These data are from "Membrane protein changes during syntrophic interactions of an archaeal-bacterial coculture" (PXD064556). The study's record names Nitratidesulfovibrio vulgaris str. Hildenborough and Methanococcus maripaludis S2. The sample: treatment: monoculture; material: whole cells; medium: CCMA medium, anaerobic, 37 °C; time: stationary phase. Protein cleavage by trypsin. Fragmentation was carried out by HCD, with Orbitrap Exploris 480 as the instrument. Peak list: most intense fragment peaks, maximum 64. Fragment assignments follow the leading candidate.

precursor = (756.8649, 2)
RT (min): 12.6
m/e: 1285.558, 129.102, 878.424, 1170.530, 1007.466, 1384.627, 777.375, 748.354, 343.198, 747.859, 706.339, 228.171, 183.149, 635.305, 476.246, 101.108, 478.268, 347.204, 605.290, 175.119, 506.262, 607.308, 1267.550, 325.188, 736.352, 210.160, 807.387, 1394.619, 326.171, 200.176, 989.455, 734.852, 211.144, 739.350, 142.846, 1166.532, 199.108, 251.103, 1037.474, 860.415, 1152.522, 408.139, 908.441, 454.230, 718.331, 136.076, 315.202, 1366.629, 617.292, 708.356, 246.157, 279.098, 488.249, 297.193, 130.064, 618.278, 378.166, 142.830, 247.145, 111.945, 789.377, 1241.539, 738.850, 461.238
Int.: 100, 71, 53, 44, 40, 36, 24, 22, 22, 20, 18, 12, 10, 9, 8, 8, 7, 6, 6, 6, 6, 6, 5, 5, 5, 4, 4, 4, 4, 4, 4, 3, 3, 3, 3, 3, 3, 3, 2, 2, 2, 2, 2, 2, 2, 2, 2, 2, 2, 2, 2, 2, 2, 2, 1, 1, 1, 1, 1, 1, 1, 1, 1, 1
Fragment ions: a1 = 101.108 | imm. Y = 136.076 | y1 = 175.119 | a2 = 200.176 | b2-H2O = 210.160 | b2-NH3 = 211.144 | b2 = 228.171 | y2 = 246.157 | int(DY-CO) = 251.103 | int(DY) = 279.098 | a3 = 315.202 | b3-H2O = 325.188 | b3-NH3 = 326.171 | b3 = 343.198 | y3 = 347.204 | int(VDY) = 378.166 | int(DYE) = 408.139 | y4 = 476.246 | a4 = 478.268 | b4-H2O = 488.249 | b4 = 506.262 | y5 = 605.290 | a5 = 607.308 | b5-H2O = 617.292 | b5-NH3 = 618.278 | b5 = 635.305 | y6 = 706.339 | a6 = 708.356 | b6 = 736.352 | prec-H2O++ = 747.859 | prec-NH3++ = 748.354 | y7 = 777.375 | b7-H2O = 789.377 | b7 = 807.387 | y8-H2O = 860.415 | y8 = 878.424 | b8 = 908.441 | y9-H2O = 989.455 | y9 = 1007.466 | b9 = 1037.474 | y10-H2O = 1152.522 | b10 = 1166.532 | y10 = 1170.530 | y11 = 1285.558 | y12 = 1384.627
Likeliest peptide: KVDYETATEETAR, 0.99
Chemical formula: C63H101N17O26 | Monoisotopic mass: 1511.7104 Da | Explained intensity: 81% | Bonds covered: 12 of 12 | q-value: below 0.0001 | Protein: Tungsten-containing formylmethanofuran dehydrogenase 2 subunit B (fwdB, Q6LWL8) | Location: 66-78 | Taxon: Methanococcus maripaludis | Observed mass: 1511.715 Da | Stretches of unproven order: none